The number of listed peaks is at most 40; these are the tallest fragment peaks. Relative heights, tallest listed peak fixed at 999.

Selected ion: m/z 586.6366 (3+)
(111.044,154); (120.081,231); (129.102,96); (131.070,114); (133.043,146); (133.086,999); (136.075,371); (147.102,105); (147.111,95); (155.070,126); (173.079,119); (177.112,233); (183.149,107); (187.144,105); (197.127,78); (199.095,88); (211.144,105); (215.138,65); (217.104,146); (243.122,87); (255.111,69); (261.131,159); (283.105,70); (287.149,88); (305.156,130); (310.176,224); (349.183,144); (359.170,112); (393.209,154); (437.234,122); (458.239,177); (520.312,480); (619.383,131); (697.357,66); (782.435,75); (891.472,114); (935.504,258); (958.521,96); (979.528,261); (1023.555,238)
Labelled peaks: y1 = 147.111, y2 = 310.176, y4 = 520.312, y5 = 619.383, y6 = 782.435, b3 = 359.170, b4 = 458.239, y1-H2O = 129.102, imm F = 120.081, imm C(cam) = 133.043, imm Y = 136.075
Candidates:
1. NPFVIC(cam)GSTYVPIYK | 0.99
Error: +1.2 ppm
Intensity explained: 32%
Bonds covered: 7 of 14
Precursor neutral mass: 1756.888 Da
Order taken from the database: N1-F3, I5-T9, P12-I13

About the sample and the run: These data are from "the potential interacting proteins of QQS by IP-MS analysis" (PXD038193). Biological source: Arabidopsis thaliana. The sample: material: anthers; time: flower stage 12-15; genotype: QQS overexpression (35S:QQS-GFP); extract: anti-GFP immunoprecipitation. Proteins were digested with trypsin. Tandem mass spectra were obtained on LTQ by means of HCD fragmentation.